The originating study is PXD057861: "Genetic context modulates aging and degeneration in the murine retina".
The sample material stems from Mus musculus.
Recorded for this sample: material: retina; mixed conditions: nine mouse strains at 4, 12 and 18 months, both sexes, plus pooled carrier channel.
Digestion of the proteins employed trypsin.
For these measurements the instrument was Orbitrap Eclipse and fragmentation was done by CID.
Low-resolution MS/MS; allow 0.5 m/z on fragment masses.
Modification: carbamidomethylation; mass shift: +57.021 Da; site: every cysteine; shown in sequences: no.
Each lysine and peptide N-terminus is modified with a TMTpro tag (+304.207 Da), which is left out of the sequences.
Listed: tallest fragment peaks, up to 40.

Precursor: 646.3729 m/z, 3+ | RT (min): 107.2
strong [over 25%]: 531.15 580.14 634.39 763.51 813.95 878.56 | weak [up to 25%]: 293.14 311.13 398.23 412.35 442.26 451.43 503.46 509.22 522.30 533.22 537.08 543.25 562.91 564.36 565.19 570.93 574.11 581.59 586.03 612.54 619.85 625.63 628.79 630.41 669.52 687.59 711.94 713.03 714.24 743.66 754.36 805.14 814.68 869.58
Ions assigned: 878.56 b13^2, 813.95 b12^2, 763.51 b11^2, 612.54 b8^2, 805.14 b12-18^2, 714.24 y6, 669.52 b9^2, 713.03 b10^2, 293.14 y2-18, 311.13 y2, 412.35 y3, 562.91 b7^2
ID: RPLVLQLVNSTTEY, confident
Modifications: only the fixed ones
Monoisotopic mass: 1936.0954 Da
Error: +0.7 ppm
Share of listed intensity explained: 43%
Protein: Dynamin-1 (Dnm1, P39053)
Location: 67-80
Protein's organism: Mus musculus